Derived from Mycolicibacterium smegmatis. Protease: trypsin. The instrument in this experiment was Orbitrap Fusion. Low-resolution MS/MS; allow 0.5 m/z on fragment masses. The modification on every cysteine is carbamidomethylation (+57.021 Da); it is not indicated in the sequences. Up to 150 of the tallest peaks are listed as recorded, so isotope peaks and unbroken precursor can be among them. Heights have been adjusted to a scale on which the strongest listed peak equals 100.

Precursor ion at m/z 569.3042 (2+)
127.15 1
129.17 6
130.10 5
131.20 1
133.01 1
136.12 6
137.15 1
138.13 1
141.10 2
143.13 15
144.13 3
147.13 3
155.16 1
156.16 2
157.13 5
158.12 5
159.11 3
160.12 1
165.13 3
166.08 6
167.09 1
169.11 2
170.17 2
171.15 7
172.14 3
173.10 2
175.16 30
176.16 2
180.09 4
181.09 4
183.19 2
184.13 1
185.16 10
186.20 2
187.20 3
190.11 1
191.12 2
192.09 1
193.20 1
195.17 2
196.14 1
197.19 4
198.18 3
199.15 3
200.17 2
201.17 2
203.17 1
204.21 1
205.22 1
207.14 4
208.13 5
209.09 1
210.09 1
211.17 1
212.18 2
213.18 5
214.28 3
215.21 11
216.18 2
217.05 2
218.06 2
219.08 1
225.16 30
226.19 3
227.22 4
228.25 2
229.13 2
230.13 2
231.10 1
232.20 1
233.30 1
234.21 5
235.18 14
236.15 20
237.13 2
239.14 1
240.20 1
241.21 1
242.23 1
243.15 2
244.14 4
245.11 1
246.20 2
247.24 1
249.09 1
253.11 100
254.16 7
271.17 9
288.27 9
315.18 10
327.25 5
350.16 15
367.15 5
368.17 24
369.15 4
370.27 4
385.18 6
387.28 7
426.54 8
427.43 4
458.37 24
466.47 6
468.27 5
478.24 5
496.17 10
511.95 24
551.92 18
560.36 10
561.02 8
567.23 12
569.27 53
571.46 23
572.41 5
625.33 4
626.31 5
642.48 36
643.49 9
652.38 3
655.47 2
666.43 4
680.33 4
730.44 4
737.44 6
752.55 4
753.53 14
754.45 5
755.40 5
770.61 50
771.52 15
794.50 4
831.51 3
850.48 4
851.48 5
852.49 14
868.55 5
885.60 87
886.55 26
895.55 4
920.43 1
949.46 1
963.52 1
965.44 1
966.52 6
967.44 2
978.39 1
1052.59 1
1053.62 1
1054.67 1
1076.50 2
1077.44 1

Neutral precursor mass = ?
The neutral mass is 1136.594 Da, from (m/z − 1.00728) × 2.

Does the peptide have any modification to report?
No modifications to list.

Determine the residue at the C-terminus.
Arginine (R).

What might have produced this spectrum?
DHDQAIAVLR, 0.99

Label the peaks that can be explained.
y1-H2O at 157.13; y1-NH3 at 158.12; y1 at 175.16; a2 at 225.16; b2-H2O at 235.18; b2-NH3 at 236.15; b2 at 253.11; y2-NH3 at 271.17; y2 at 288.27; b3-H2O at 350.16; b3 at 368.17; b3 isotope at 369.15; y3-NH3 at 370.27; y3 at 387.28; y4 at 458.37; a4 at 468.27; b4-H2O at 478.24; b4 at 496.17; y9^2 at 511.95; precursor-H2O^2 at 560.36; b5 at 567.23; y5 at 571.46; y5 isotope at 572.41; y6 at 642.48; y6 isotope at 643.49; a6 at 652.38; b6 at 680.33; y7-NH3 at 753.53; y7-NH3 isotope at 754.45; y7 at 770.61; y7 isotope at 771.52; b8 at 850.48; y8-NH3 at 868.55; y8 at 885.60; y8 isotope at 886.55

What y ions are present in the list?
y1, y2, y3, y4, y5, y6, y7, y8 and y9.

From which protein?
Oxidoreductase YdbC (MSMEG_2475, A0QV76), residues 34 to 43.

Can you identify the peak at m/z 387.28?
The ion y3 gives the peak at m/z 387.28; it corresponds to the last 3 residues (VLR), charge 1+.